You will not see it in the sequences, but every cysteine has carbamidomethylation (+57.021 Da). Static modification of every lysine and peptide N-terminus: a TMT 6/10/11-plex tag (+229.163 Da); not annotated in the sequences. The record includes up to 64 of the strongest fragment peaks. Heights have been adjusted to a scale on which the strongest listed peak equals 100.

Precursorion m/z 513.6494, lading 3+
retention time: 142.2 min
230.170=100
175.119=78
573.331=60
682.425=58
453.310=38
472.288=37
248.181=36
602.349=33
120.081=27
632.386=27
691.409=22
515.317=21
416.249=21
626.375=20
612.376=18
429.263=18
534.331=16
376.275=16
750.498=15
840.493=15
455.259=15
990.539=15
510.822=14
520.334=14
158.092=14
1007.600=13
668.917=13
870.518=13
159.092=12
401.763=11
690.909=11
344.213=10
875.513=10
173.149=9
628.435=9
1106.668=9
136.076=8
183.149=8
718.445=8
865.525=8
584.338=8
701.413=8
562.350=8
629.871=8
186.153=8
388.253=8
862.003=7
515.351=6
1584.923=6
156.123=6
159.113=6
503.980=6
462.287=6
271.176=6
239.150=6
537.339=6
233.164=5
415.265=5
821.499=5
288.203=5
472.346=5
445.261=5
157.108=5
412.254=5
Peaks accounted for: 157.108 y1-H2O; 158.092 y1-NH3; 159.092 imm. W; 175.119 y1; 230.170 intact tag; 271.176 y2-NH3; 288.203 y2; 388.253 a1; 416.249 b1; 429.263 b5^2; 455.259 y4-NH3; 472.288 y4; 515.317 b2; 534.331 b7^2; 562.350 y10^2; 584.338 b3-H2O; 602.349 b3; 626.375 b9^2; 682.425 y6; 701.413 b4; 821.499 y7-NH3; 840.493 b5-NH3; 1007.600 y9-NH3; 1106.668 y10-NH3
Likeliest peptide: WVSVRPLPSIR, probability 99%
PTMs: only the fixed ones; Calculated monoisotopic mass: 1537.9296 Da; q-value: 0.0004; Protein match: Zinc finger CCCH domain-containing protein 7B (ZC3H7B, Q9UGR2); Location: 741-751; Precursor neutral mass: 1537.926 Da; Order not shown by the fragments: P6-L7, P8-S9

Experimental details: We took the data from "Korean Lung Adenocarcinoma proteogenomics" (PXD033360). Taxonomy: Homo sapiens. Sample conditions: material: lung tissue; clinical group: never-smoker lung adenocarcinoma without EGFR or ALK alteration; extract: tryptic peptides, high-pH reversed-phase fraction, global proteome; fraction: 24. The peptides come from proteins digested with trypsin. Instrument and fragmentation method: Q Exactive, HCD.